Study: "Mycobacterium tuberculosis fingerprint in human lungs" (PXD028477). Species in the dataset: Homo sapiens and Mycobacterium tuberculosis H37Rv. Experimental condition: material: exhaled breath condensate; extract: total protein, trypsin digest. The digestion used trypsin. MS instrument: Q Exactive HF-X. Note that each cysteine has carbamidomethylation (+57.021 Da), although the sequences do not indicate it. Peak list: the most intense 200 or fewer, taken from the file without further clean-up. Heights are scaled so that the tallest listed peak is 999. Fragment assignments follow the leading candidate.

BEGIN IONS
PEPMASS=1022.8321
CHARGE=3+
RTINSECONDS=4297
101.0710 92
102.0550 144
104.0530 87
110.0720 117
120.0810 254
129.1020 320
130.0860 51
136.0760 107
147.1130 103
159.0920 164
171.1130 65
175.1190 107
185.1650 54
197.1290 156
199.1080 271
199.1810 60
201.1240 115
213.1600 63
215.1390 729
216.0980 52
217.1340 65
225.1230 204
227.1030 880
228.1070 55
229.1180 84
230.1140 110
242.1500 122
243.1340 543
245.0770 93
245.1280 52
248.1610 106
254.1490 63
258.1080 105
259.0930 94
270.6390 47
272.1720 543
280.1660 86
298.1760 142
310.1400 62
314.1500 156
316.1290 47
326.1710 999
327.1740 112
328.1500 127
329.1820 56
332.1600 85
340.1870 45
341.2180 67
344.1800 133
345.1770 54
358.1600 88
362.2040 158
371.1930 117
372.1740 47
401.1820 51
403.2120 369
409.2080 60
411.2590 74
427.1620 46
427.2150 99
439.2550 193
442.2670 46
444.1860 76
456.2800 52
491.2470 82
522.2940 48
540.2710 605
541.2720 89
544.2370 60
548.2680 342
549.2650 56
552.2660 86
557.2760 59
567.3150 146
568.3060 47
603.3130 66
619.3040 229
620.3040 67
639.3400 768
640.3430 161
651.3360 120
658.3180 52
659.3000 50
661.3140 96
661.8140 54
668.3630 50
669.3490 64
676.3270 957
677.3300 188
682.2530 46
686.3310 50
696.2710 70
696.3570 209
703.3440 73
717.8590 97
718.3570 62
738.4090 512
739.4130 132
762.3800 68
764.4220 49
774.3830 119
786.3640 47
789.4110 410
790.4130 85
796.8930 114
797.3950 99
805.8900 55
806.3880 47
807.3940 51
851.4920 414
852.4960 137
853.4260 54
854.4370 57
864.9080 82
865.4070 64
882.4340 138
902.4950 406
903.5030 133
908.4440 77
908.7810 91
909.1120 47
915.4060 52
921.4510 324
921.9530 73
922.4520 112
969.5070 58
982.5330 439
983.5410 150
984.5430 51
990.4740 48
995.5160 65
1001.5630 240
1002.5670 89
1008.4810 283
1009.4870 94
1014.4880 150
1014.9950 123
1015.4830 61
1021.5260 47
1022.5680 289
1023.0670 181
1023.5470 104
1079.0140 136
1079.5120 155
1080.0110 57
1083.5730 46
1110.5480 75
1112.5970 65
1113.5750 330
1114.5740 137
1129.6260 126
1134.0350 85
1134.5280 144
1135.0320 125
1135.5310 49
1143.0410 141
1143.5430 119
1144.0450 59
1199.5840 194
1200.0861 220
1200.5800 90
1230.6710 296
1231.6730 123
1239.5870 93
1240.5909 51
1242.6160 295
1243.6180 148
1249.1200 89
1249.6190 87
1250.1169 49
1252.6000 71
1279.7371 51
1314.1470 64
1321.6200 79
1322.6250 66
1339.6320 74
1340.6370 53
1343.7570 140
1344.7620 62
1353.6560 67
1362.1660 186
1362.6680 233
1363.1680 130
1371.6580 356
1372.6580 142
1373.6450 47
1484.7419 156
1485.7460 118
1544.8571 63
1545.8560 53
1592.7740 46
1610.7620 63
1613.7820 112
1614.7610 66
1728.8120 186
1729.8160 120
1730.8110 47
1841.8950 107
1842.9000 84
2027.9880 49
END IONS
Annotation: 175.12 = y1+; 272.17 = y2+; 403.21 = y3+; 540.27 = y4+; 270.64 = y4++; 639.34 = y5+; 738.41 = y6+; 851.49 = y7+; 982.53 = y8+; 1113.58 = y9+; 1242.62 = y10+; 1371.66 = y11+; 686.33 = y11++; 1484.74 = y12+; 1613.78 = y13+; 807.39 = y13++; 1728.81 = y14+; 864.91 = y14++; 1841.90 = y15+; 921.45 = y15++; 2027.99 = y16+; 1014.49 = y16++; 1079.01 = y17++; 1143.04 = y18++; 1199.58 = y19++; 1249.12 = y20++; 1362.17 = y22++; 908.44 = y22+++; 243.13 = b2+; 344.18 = b3+; 669.35 = b6+; 1353.66 = y11-H2O+; 1134.04 = y18-H2O++; 1134.53 = y18-NH3++; 225.12 = b2-H2O+; 326.17 = b3-H2O+; 552.27 = b5-H2O+; 651.34 = b6-H2O+; 764.42 = b7-H2O+; 102.06 = a1+; 215.14 = a2+; 171.11 = TP-CO internal; 185.17 = VL-CO internal; 199.11 = TP internal; 201.12 = EV-CO internal; 213.16 = VL internal; 227.10 = PE internal; 229.12 = EV internal; 230.11 = QE-CO internal; 242.15 = LQ internal; 245.08 = DE internal; 258.11 = QE internal; 259.09 = EE internal; 310.14 = TPE-H2O internal; 316.13 = EW internal; 328.15 = TPE internal; 341.22 = VLQ internal; 358.16 = LDE internal; 371.19 = LQE internal; 372.17 = ELE internal; 439.26 = PEVL internal; 444.19 = QEW internal; 544.24 = EWLD internal; 557.28 = LQEW internal; 567.32 = PEVLQ internal; 696.36 = PEVLQE internal; 101.07 = immonium Q; 104.05 = immonium M; 110.07 = immonium H; 159.09 = immonium W; 228.11 = PE internal M+1; 327.17 = b3-H2O+ M+1; 541.27 = y4+ M+1; 640.34 = y5+ M+1; 739.41 = y6+ M+1; 852.50 = y7+ M+1; 865.41 = y14++ M+1; 908.78 = y22+++ M+1; 909.11 = y22+++ M+2; 921.95 = y15++ M+1; 922.45 = y15++ M+2; 983.54 = y8+ M+1; 984.54 = y8+ M+2; 1015.00 = y16++ M+1; 1079.51 = y17++ M+1; 1080.01 = y17++ M+2; 1114.57 = y9+ M+1; 1135.03 = y18-NH3++ M+1; 1135.53 = y18-NH3++ M+2; 1143.54 = y18++ M+1; 1144.05 = y18++ M+2; 1200.09 = y19++ M+1; 1200.58 = y19++ M+2; 1243.62 = y10+ M+1; 1249.62 = y20++ M+1; 1250.12 = y20++ M+2; 1362.67 = y22++ M+1; 1363.17 = y22++ M+2; 1372.66 = y11+ M+1; 1485.75 = y12+ M+1; 1729.82 = y14+ M+1; 1730.81 = y14+ M+2; 1842.90 = y15+ M+1
Leading candidate: ELTPEVLQEWLDELEEMMLVVHMPR
Conf.: 0.90
Modifications: none | Monoisotopic mass: 3065.4912 Da | Precursor error: -5.5 ppm | Intensity explained: 62% | Protein match: Antithrombin-III (SERPINC1, P01008) | Taxon: Homo sapiens